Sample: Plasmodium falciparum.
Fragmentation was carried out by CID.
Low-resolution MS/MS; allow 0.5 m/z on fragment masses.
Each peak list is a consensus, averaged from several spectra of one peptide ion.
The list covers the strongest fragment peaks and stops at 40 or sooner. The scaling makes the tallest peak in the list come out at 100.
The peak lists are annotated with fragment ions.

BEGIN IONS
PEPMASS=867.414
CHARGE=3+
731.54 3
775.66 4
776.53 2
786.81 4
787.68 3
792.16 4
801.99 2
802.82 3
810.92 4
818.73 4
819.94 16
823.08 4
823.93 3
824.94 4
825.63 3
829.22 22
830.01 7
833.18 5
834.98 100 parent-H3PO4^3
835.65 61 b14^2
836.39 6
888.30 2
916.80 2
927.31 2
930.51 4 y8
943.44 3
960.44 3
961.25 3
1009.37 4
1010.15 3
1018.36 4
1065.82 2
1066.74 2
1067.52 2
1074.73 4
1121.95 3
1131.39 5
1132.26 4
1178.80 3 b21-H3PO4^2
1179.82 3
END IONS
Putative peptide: KIILDSVSDKEC[Carbamidomethyl]S[Phospho]DAKENNINK [40%] or KIILDSVS[Phospho]DKEC[Carbamidomethyl]SDAKENNINK [25%] or KIILDS[Phospho]VSDKEC[Carbamidomethyl]SDAKENNINK [20%]